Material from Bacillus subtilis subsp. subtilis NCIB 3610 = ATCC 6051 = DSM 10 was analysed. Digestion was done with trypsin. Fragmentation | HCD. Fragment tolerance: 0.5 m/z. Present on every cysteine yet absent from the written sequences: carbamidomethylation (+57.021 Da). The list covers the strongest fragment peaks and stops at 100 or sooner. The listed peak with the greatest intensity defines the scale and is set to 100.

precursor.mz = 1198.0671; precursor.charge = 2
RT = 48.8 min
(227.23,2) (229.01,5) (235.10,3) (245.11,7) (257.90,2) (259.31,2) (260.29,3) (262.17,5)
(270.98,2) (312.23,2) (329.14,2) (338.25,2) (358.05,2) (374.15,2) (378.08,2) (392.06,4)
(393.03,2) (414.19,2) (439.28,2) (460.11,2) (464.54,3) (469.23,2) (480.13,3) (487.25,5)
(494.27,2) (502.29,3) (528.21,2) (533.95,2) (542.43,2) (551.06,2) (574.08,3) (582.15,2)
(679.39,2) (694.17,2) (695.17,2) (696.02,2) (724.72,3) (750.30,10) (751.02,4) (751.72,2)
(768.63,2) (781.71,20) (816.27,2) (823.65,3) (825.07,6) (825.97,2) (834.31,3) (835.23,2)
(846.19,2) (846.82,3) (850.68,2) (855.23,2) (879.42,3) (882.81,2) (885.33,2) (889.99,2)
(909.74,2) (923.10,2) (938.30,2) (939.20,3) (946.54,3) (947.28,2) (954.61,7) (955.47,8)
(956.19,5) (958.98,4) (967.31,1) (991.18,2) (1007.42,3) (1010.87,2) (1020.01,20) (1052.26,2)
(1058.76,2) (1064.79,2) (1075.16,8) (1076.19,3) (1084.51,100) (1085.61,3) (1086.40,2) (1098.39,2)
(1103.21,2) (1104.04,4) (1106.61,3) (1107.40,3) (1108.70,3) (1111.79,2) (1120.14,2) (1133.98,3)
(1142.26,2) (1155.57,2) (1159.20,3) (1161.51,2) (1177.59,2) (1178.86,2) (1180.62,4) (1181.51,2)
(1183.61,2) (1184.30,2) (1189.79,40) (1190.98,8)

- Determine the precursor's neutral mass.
  Neutral mass = 2 × (m/z − 1.00728) = 2394.120 Da.

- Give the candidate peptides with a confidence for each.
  {"LDEEMSEIRGEVQEAQAAFSR": "high, 99%"}

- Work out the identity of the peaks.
  y2 = 262.17, y4 = 480.13, y7 = 750.30, y8 = 879.42, y9 = 1007.42, y10 = 1106.61, y14++ = 781.71, b4 = 487.25, b7 = 834.31, y2-NH3 = 245.11, b7 isotope = 835.23

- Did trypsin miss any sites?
  No cut occurred after R9, so the count is 1.

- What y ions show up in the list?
  y2, y4, y7, y8, y9, y10 and y14.

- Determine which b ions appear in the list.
  b4 and b7.

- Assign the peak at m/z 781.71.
  m/z 781.71 is identified as y14++, representing the last 14 residues (IRGEVQEAQAAFSR), charge 2+.